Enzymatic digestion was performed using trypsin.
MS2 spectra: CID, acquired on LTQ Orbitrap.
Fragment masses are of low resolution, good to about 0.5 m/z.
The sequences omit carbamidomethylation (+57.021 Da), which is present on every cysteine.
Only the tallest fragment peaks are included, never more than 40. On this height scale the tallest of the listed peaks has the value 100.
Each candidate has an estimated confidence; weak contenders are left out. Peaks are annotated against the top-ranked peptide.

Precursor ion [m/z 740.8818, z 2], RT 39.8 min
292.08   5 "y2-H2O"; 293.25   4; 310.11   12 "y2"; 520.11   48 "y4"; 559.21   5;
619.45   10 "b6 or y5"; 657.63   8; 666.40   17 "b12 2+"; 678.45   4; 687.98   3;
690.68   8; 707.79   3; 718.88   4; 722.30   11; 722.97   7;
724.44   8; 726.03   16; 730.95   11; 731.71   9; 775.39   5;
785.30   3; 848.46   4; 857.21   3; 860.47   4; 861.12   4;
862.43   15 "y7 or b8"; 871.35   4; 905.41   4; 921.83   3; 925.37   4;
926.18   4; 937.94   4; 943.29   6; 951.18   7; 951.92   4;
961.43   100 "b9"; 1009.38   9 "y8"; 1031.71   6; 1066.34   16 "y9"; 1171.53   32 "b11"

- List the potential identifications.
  {"LTSLGFDKVPICM": 0.99}